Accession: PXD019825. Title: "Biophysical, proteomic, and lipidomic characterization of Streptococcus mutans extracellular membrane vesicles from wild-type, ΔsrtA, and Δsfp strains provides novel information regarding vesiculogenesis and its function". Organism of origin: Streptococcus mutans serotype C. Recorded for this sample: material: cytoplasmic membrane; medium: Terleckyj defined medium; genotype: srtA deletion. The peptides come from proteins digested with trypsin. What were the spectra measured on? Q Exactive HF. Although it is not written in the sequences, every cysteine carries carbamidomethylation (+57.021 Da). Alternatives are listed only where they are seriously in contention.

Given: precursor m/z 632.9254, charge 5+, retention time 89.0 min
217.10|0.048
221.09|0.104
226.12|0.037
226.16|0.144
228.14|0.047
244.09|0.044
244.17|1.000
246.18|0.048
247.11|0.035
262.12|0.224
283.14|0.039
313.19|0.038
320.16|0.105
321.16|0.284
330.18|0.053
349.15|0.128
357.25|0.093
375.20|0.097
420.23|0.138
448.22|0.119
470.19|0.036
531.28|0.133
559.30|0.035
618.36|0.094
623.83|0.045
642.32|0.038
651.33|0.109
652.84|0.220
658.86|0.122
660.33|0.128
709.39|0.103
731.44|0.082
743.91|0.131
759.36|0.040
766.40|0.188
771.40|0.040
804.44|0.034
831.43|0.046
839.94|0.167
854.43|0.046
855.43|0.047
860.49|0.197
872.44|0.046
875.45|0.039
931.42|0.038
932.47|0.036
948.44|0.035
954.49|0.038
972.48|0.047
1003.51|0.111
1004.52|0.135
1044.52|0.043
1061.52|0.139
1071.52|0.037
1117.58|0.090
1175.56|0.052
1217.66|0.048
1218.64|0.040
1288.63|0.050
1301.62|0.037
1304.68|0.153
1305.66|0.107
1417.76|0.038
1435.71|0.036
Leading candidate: GAGYVLKDQATNTYFNISDNKEINFLPK, probability 99%
Formula: C143H218N36O45 | Precursor mass error: +0.9 ppm | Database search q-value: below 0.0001 | Protein match: Glucosyltransferase-I (gtfB, P08987) | Species: Streptococcus mutans
Marked peaks: 244.17 [y2], 321.16 [a4], 262.12 [FN internal], 652.84 [y11²⁺], 860.49 [y7], 766.40 [y13²⁺], 839.94 [y14²⁺], 1304.68 [y11], 226.16 [y2-H2O], 420.23 [a5], 1004.52 [b10 13C], 660.33 [b13²⁺], 349.15 [b4], 448.22 [b5], 1003.51 [b10], 651.33 [b13-H2O²⁺], 320.16 [GYV internal], 221.09 [GY internal], 709.39 [y12²⁺], 375.20 [FNI internal], 618.36 [y5], 357.25 [y3], 731.44 [y6], 1217.66 [y10], 972.48 [b18²⁺], 228.14 [NI internal], 831.43 [y14-NH3²⁺], 244.09 [DQ internal], 1417.76 [y12], 932.47 [b9], 804.44 [b8]